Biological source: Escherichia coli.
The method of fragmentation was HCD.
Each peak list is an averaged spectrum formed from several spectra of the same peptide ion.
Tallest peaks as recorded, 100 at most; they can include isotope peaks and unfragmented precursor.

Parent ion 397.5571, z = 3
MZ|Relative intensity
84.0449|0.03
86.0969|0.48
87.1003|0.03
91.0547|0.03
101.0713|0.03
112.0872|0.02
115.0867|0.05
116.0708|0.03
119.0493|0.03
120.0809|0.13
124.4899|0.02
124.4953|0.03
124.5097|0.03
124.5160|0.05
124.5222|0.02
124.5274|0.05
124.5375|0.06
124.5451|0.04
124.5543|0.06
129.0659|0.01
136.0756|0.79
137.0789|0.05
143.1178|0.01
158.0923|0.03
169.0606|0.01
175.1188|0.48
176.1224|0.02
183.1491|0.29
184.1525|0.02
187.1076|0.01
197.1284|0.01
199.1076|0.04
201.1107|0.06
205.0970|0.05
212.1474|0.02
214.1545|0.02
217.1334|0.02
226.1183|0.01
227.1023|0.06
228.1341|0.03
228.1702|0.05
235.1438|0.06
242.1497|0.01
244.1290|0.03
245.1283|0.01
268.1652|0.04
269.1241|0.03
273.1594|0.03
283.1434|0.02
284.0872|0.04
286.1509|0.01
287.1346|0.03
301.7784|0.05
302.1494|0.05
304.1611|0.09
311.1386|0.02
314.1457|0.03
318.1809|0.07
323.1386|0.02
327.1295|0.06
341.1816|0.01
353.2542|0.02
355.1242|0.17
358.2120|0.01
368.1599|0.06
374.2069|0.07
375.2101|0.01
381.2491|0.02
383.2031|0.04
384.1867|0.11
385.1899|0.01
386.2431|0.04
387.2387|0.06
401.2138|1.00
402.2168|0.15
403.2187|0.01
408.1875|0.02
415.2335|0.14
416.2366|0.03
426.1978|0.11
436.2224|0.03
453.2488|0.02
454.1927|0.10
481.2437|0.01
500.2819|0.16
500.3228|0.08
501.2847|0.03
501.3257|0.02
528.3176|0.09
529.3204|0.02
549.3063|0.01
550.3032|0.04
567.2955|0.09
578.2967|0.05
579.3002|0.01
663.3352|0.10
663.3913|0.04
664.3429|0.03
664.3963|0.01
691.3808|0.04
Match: FGLPIYVPER
Est. probability: 99%
Molecular formula: C58H87N13O14
Share of listed intensity explained: 66%
Organism: Escherichia coli
Order taken from the database: F1-G2
Matched peaks:
ion	m/z
E-H2O immonium	84.0449
L/I immonium	86.0969
L/I immonium isotope	87.1003
R-NH3 immonium	112.0872
F immonium	120.0809
Y immonium	136.0756
Y immonium isotope	137.0789
y1-NH3	158.0923
y1	175.1188
y1 isotope	176.1224
internal-VP	197.1284
internal-PE-CO	199.1076
y3^2+	201.1107
b2	205.0970
internal-PE	227.1023
internal-GLP	268.1652
y2-H2O	286.1509
y2-NH3	287.1346
y2	304.1611
b3	318.1809
internal-PIY	374.2069
internal-PIY isotope	375.2101
internal-GLPI	381.2491
y3-H2O	383.2031
y3-NH3	384.1867
y3-NH3 isotope	385.1899
a4	387.2387
y3	401.2138
y3 isotope	402.2168
y3 2nd isotope	403.2187
b4	415.2335
b4 isotope	416.2366
y4	500.2819
a5	500.3228
y4 isotope	501.2847
a5 isotope	501.3257
b5	528.3176
b5 isotope	529.3204
a6	663.3913
a6 isotope	664.3963
b6	691.3808